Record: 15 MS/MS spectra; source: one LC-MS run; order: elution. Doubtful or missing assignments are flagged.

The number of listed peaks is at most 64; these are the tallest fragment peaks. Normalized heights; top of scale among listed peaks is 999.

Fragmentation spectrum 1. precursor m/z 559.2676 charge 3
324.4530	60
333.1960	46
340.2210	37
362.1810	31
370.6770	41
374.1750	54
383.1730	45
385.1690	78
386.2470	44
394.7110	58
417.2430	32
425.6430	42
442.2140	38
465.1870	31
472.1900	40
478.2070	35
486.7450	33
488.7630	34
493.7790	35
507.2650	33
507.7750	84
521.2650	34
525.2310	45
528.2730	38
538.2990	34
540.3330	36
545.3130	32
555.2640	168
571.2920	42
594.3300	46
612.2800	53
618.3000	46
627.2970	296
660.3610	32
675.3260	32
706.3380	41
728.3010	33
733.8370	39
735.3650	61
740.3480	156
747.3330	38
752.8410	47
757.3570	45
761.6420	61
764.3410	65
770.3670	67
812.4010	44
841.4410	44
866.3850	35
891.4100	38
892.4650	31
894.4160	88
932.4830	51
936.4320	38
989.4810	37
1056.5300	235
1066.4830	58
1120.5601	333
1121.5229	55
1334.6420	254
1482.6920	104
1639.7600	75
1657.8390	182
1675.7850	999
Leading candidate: HGFGGVGQATHGQH[Oxidation]NR
Posterior probability: 0.40
Other contenders: none close
Explained peaks: 442.21 -> y3, 627.30 -> y5, 764.34 -> y6, 936.43 -> y8, 1121.52 -> y10, 1334.64 -> y13, 555.26 -> b6, 612.28 -> b7, 740.35 -> b8, 370.68 -> b8²⁺, 747.33 -> y6-NH3, 374.18 -> y6-NH3²⁺, 894.42 -> b10-H2O, 1675.79 -> parent

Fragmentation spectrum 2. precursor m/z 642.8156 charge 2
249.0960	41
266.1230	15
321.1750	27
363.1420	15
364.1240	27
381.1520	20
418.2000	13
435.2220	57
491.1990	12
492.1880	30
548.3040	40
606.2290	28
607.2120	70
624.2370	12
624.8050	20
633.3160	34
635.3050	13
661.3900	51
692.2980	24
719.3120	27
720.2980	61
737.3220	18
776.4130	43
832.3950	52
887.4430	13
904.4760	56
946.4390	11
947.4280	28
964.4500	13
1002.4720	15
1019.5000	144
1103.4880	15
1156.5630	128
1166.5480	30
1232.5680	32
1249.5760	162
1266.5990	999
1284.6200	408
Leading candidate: QHN[Deamidated]QDLINSSK
Posterior probability: 0.99
Other contenders: none close
Stretches of unproven order: S9-K11
Explained peaks: 321.18 -> y3, 435.22 -> y4, 548.30 -> y5, 661.39 -> y6, 776.41 -> y7, 904.48 -> y8, 1019.50 -> y9, 1156.56 -> y10, 266.12 -> b2, 381.15 -> b3, 624.24 -> b5, 737.32 -> b6, 964.45 -> b8, 418.20 -> y4-NH3, 887.44 -> y8-NH3, 1002.47 -> y9-NH3, 249.10 -> b2-NH3, 363.14 -> b3-H2O, 364.12 -> b3-NH3, 491.20 -> b4-H2O, 492.19 -> b4-NH3, 606.23 -> b5-H2O, 607.21 -> b5-NH3, 719.31 -> b6-H2O, 720.30 -> b6-NH3, 832.40 -> b7-H2O, 946.44 -> b8-H2O, 947.43 -> b8-NH3, 1284.62 -> parent

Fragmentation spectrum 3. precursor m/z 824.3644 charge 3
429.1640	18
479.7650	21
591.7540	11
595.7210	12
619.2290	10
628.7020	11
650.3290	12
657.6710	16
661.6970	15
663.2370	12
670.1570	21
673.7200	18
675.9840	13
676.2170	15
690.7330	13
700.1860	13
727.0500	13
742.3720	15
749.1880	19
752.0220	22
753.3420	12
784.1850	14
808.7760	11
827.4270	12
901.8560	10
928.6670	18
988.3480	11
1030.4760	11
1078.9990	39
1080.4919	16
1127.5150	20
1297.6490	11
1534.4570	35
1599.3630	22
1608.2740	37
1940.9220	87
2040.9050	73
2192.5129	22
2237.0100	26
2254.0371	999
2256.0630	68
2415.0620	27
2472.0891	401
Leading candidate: GC[Carbamidomethyl]PDTDGDGIADKD[Dehydrated]DKC[Carbamidomethyl]PTVAGPK
Posterior probability: 0.15
Other contenders: GC[Carbamidomethyl]PDTDGDGIADKDD[Dehydrated]KC[Carbamidomethyl]PTVAGPK (confidence 0.15); GC[Carbamidomethyl]PDTDGDGIAD[Dehydrated]KDDKC[Carbamidomethyl]PTVAGPK (confidence 0.05)
The doubt is over which residue is modified.
Explained peaks (first sequence): 1297.65 -> y12, 742.37 -> y14²⁺, 827.43 -> y16²⁺, 1940.92 -> y19, 1079.00 -> y21²⁺, 2254.04 -> y22, 1127.52 -> y22²⁺, 752.02 -> y22³⁺, 988.35 -> b10, 901.86 -> b17²⁺, 2237.01 -> y22-NH3, 429.16 -> int PDTD

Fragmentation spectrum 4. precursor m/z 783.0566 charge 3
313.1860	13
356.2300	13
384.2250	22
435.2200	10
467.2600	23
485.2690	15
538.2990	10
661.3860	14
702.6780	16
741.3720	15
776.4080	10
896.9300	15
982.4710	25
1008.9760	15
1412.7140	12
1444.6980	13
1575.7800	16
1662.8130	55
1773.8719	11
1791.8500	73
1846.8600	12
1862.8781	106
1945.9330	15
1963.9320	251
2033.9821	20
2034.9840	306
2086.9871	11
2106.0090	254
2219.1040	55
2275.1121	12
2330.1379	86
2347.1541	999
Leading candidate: AGLAATAESYKQHN[Deamidated]QDLINSSK
Posterior probability: 0.40
Other contenders: AGLAATAESYKQ[Deamidated]HNQDLINSSK (confidence 0.30); AGLAATAESYKQHNQ[Deamidated]DLINSSK (confidence 0.25)
The doubt is over which residue is modified.
Explained peaks (first sequence): 435.22 -> y4, 661.39 -> y6, 776.41 -> y7, 1412.71 -> y12, 1575.78 -> y13, 1662.81 -> y14, 1791.85 -> y15, 1862.88 -> y16, 1963.93 -> y17, 982.47 -> y17²⁺, 2034.98 -> y18, 2106.01 -> y19, 702.68 -> y19³⁺, 2219.10 -> y20, 313.19 -> b4, 384.23 -> b5, 485.27 -> b6, 1945.93 -> y17-H2O, 1008.98 -> y18-H2O²⁺, 467.26 -> b6-H2O, 538.30 -> b7-H2O, 356.23 -> a5, 2347.15 -> parent

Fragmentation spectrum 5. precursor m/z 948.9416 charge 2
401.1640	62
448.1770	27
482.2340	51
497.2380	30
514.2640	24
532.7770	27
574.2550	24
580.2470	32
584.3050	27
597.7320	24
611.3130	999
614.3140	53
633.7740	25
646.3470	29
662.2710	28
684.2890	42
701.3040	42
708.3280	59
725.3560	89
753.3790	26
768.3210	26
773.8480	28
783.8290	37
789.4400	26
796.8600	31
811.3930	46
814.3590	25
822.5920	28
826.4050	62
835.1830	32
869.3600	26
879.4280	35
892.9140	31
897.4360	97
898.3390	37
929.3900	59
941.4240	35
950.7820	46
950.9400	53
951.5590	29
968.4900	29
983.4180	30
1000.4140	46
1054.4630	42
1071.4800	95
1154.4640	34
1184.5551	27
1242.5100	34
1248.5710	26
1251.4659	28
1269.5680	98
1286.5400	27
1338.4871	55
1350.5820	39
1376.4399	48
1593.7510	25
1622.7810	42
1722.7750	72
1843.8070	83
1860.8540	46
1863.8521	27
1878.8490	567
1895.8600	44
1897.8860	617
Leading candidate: DGLDVNSNNAATNPN[Ammonia-loss]GVNK
Posterior probability: 0.15
Other contenders: DGLDVNSNNAATNPNGVN[Ammonia-loss]K (confidence 0.15)
The doubt is over which residue is modified.
Explained peaks (first sequence): 514.26 -> y5, 611.31 -> y6, 725.36 -> y7, 826.41 -> y8, 897.44 -> y9, 968.49 -> y10, 401.16 -> b4, 701.30 -> b7, 929.39 -> b9, 1000.41 -> b10, 1071.48 -> b11, 1286.54 -> b13, 497.24 -> y5-NH3, 708.33 -> y7-NH3, 879.43 -> y9-H2O, 1593.75 -> y16-H2O, 482.23 -> b5-H2O, 684.29 -> b7-NH3, 983.42 -> b10-NH3, 1054.46 -> b11-NH3

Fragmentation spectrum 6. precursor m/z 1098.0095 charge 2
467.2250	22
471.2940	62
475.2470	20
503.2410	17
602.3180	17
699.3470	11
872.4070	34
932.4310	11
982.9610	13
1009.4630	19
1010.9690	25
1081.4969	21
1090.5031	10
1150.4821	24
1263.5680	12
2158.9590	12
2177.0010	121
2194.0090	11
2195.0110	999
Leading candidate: SSGTGIVNTDIDYNN[Deamidated]GDPNIK
Posterior probability: 0.70
Other contenders: SSGTGIVNTDIDYN[Deamidated]NGDPNIK (confidence 0.15)
The doubt is over which residue is modified.
Protein match: Outer membrane receptor for ferrienterochelin and colicins (SAMN05444388_103236, A0A1M5KW87)
Explained peaks (first sequence): 471.29 -> y4, 872.41 -> y8, 1150.48 -> y10, 1263.57 -> y11, 1010.97 -> y19²⁺, 503.24 -> b6, 602.32 -> b7, 932.43 -> b10, 475.25 -> a6, 2195.01 -> parent

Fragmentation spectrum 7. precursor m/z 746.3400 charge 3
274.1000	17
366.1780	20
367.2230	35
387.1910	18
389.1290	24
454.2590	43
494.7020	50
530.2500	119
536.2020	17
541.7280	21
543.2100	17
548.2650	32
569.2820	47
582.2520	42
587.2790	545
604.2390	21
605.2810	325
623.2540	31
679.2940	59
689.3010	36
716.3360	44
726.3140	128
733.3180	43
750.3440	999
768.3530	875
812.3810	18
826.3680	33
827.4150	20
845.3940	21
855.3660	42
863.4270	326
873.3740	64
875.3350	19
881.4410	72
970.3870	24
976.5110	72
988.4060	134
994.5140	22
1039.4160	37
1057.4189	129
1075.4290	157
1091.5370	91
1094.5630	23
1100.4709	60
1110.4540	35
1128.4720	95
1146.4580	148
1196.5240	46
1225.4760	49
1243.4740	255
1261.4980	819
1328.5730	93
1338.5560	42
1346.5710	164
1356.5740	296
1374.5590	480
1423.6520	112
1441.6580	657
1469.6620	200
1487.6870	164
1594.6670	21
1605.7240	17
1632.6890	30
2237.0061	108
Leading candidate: no confident match

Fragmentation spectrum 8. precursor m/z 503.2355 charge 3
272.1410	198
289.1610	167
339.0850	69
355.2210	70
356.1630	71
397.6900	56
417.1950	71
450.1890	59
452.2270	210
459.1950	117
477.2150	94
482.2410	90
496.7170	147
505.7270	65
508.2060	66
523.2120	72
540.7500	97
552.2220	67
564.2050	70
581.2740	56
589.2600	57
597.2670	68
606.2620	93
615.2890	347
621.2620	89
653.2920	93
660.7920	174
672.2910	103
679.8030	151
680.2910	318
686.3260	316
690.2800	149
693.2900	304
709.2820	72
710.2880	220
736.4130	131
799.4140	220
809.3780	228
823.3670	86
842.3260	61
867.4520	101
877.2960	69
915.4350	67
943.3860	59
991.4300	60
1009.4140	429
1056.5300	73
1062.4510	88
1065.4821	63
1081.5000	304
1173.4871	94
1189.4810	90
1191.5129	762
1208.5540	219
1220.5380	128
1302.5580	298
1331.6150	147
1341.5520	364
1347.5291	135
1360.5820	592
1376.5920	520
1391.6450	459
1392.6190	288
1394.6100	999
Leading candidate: IGEQAWIAYYNR plus an aluminium ion in place of three protons (+23.958 Da), site not determined
Posterior probability: 0.90
Other contenders: none close
Protein match: Starch-binding associating with outer membrane (SAMN05444388_103394, A0A1M5LA70)
Explained peaks: 289.16 -> y2, 452.23 -> y3, 615.29 -> y4, 686.33 -> y5, 799.41 -> y6, 1056.53 -> y8, 1394.61 -> y11, 523.21 -> b5, 709.28 -> b6, 660.79 -> y10-NH3²⁺, 1376.59 -> y11-H2O

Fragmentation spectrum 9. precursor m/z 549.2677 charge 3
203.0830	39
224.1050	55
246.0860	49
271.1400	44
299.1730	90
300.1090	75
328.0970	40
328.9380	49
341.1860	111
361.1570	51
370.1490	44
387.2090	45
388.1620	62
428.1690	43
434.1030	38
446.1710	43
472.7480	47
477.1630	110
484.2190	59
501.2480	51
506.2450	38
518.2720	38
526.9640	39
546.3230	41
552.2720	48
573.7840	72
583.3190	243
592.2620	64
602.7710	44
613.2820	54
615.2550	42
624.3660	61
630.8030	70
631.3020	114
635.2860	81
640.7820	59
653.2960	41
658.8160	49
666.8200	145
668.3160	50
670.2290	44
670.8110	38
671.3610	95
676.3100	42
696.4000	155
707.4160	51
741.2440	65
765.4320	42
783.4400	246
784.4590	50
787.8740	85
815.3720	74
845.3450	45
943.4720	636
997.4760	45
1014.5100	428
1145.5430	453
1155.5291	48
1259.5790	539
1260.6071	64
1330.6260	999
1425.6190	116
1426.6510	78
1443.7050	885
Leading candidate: AMLANMAC[Carbamidomethyl]SLIEH[Carbamidomethyl]K
Posterior probability: 0.65
Other contenders: AMLANMAC[Carbamidomethyl]SLIEHK[Carbamidomethyl] (confidence 0.05)
The doubt is over which residue is modified.
Explained peaks (first sequence): 583.32 -> y4, 696.40 -> y5, 783.44 -> y6, 943.47 -> y7, 1014.51 -> y8, 1145.54 -> y9, 1259.58 -> y10, 1330.63 -> y11, 1443.71 -> y12, 787.87 -> y13²⁺, 203.08 -> b2, 387.21 -> b4, 501.25 -> b5, 765.43 -> y6-H2O, 997.48 -> y8-NH3, 484.22 -> b5-NH3, 615.26 -> b6-NH3, 845.35 -> b8-H2O, 299.17 -> int LAN, 388.16 -> int ANMA

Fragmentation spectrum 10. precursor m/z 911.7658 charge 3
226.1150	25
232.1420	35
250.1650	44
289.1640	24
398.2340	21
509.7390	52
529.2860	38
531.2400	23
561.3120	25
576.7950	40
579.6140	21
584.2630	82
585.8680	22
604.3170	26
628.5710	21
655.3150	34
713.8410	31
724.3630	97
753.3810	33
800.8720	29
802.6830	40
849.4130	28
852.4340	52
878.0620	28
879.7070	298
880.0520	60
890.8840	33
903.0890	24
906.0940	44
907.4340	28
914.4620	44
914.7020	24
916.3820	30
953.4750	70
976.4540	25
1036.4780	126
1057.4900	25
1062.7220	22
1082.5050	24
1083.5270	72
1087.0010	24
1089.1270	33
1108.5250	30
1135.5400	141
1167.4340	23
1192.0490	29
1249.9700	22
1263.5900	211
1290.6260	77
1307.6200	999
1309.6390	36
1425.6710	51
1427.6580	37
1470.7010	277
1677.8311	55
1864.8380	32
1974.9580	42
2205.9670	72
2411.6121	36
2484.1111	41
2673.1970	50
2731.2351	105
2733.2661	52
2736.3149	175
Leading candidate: LYAQQW[Oxidation]TEVQYPQETQYDLTGR
Posterior probability: 0.70
Other contenders: none close
Explained peaks: 232.14 -> y2, 724.36 -> y6, 852.43 -> y7, 953.48 -> y8, 1082.51 -> y9, 1307.62 -> y11, 1470.70 -> y12, 849.41 -> y14²⁺, 604.32 -> b5, 907.43 -> b7, 1036.48 -> b8, 1135.54 -> b9, 1263.59 -> b10, 1864.84 -> b15-NH3, 2484.11 -> b20-H2O, 906.09 -> parent-NH3³⁺

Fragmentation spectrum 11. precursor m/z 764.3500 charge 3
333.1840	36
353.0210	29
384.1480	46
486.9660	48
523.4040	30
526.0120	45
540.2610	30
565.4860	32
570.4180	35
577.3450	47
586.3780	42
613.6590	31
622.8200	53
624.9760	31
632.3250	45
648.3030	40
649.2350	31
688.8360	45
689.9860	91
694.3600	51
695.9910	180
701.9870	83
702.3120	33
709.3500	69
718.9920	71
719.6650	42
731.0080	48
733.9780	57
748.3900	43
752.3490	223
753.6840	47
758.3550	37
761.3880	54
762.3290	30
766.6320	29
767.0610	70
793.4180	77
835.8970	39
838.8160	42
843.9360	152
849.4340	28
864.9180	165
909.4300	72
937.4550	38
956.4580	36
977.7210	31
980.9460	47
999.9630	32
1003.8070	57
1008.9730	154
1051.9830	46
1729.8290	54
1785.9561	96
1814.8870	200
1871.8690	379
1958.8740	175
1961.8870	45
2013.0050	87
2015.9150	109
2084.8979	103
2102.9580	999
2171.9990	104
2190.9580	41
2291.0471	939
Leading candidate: TSSGSGSGFFDQH[Carbamidomethyl]FSQPFSVK
Posterior probability: 0.30
Other contenders: none close
Explained peaks: 577.35 -> y5, 688.84 -> y11²⁺, 835.90 -> y13²⁺, 1871.87 -> y16, 1958.87 -> y17, 2015.92 -> y18, 2102.96 -> y19, 1051.98 -> y19²⁺, 999.96 -> y18-NH3²⁺, 2172.00 -> y20-H2O, 758.36 -> parent-H2O³⁺, 2291.05 -> parent

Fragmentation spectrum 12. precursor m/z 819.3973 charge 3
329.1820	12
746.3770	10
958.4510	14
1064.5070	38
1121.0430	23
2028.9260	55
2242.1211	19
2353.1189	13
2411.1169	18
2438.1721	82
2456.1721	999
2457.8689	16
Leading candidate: NTLVNGGGVILEGVYADGTPNTTR + a calcium ion in place of two protons (+37.947 Da) (site open)
Posterior probability: 0.40
Other contenders: none close
Explained peaks: 746.38 -> y7, 2028.93 -> y20, 1064.51 -> y21²⁺, 1121.04 -> y22²⁺, 329.18 -> b3, 2456.17 -> parent

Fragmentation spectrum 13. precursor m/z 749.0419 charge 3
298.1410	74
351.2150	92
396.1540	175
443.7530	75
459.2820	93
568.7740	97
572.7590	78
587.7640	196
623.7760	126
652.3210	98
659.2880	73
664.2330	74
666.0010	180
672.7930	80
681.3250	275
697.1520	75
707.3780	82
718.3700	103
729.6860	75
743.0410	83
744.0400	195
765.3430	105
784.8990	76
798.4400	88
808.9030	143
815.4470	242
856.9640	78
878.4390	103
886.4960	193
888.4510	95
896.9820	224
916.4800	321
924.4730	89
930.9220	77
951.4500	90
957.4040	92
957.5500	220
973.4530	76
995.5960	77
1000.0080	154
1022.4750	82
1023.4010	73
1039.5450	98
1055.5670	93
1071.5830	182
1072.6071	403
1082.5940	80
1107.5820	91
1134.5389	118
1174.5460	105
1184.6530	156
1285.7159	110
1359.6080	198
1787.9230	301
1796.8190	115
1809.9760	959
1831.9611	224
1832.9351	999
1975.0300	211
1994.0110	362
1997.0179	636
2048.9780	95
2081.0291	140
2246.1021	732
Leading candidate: YSYPGIEQTLNAANLEAAVAK plus a sodium ion in place of a proton (+21.982 Da), site not determined
Posterior probability: 0.90
Other contenders: none close
Protein match: RagB/SusD domain protein (Fjoh_0404, A5FMX2)
Explained peaks: 351.22 -> y7²⁺, 815.45 -> y8, 886.50 -> y9, 443.75 -> y9²⁺, 957.55 -> y10, 1071.58 -> y11, 1184.65 -> y12, 1285.72 -> y13, 707.38 -> y14²⁺, 1831.96 -> y18, 916.48 -> y18²⁺, 681.33 -> b6, 1174.55 -> b10, 1359.61 -> b12, 798.44 -> y8-NH3, 396.15 -> b3-H2O, 2081.03 -> b20-H2O, 743.04 -> parent-H2O³⁺

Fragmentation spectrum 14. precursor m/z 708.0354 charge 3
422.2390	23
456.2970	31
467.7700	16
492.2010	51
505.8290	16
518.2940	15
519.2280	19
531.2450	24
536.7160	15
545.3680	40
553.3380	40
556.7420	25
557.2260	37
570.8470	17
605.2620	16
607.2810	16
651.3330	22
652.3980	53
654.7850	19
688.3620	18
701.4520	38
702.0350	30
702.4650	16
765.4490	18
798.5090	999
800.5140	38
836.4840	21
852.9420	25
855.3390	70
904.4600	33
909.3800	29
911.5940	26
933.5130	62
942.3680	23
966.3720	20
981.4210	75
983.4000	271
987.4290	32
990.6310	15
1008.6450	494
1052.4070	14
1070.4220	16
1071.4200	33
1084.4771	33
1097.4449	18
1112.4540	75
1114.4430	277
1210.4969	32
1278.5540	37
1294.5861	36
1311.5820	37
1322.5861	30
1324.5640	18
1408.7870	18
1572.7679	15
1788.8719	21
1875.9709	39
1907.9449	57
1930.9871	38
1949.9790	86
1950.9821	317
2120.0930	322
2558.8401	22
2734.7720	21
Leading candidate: AVSGTVSDNAGMPLPGVSVLVK with an aluminium ion in place of three protons (+23.958 Da) (unlocalised)
Posterior probability: 0.40
Other contenders: none close
Explained peaks: 545.37 -> y5, 701.45 -> y7, 798.51 -> y8, 911.59 -> y9, 456.30 -> y9²⁺, 1008.65 -> y10, 904.46 -> y18²⁺, 651.33 -> y20³⁺, 855.34 -> b9, 983.40 -> b11, 1114.44 -> b12, 1324.56 -> b14, 990.63 -> y10-H2O, 966.37 -> b11-NH3, 702.04 -> parent-H2O³⁺, 553.34 -> int PGVSVL

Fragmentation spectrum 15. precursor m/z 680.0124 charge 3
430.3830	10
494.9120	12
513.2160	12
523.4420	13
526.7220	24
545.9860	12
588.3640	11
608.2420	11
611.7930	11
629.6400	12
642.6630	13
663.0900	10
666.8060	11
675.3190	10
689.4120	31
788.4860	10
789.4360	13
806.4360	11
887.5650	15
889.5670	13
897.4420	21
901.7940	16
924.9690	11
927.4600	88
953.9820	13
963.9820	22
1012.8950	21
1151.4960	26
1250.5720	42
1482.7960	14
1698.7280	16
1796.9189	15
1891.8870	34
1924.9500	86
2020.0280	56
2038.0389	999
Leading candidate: LAGDAQELESVVVTTALGVK with a calcium ion in place of two protons (+37.947 Da); the site is not settled
Posterior probability: 0.40
Other contenders: none close
Explained peaks: 588.36 -> y6, 689.41 -> y7, 788.49 -> y8, 887.57 -> y9, 1482.80 -> y14, 1796.92 -> y17, 927.46 -> y18²⁺, 1924.95 -> y19, 1151.50 -> b11, 1250.57 -> b12, 953.98 -> y19-H2O²⁺, 2038.04 -> parent

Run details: The sample is from Flavobacterium johnsoniae. Cleavage enzyme: trypsin. The spectra were recorded on timsTOF Pro.